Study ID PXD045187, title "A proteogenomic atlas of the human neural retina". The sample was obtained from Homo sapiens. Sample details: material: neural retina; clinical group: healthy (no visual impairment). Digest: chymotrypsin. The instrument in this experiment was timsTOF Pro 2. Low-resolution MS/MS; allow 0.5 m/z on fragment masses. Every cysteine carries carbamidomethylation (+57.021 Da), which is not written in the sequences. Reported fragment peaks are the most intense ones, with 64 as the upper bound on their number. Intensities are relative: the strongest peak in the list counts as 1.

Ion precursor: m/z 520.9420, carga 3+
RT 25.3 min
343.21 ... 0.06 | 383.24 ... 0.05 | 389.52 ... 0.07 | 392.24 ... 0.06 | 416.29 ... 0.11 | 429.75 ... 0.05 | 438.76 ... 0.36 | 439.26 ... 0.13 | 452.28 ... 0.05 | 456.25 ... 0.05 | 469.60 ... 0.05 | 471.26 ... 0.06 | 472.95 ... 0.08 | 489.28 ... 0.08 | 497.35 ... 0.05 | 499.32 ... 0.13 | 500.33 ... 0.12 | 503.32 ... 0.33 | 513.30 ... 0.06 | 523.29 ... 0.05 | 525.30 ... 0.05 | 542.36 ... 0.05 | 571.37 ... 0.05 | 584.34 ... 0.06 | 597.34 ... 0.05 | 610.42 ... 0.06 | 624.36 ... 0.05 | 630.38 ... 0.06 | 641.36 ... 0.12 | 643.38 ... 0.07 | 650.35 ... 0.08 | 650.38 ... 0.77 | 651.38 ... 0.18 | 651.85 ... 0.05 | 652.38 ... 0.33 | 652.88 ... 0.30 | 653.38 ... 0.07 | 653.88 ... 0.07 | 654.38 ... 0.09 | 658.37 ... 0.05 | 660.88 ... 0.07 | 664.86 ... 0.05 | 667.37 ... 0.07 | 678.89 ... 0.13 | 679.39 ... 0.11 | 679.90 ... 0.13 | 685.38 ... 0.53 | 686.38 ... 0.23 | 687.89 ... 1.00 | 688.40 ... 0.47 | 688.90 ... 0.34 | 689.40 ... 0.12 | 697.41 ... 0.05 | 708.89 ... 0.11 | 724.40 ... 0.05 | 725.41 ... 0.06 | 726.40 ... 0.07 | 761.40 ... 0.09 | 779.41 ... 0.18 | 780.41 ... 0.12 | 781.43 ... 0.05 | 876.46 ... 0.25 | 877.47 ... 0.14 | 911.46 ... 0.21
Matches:
- DAAGRLTPEFSQRL - secure
Mods: none
Calculated mass: 1559.8056 Da
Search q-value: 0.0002
Organism: Homo sapiens
Order taken from the database: D1-A2, G4-R5, Q12-L14
Fragment assignments:
416.29 y3
503.32 y4
650.38 y5
779.41 y6
876.46 y7
438.76 y7++
489.28 y8++
652.38 y11++
687.89 y12++
471.26 b5
584.34 b6
685.38 b7
343.21 b7++
911.46 b9
456.25 b9++
761.40 y6-H2O
678.89 y12-H2O++
667.37 b7-H2O
651.38 y5 13C
686.38 b7 13C
780.41 y6 13C
877.47 y7 13C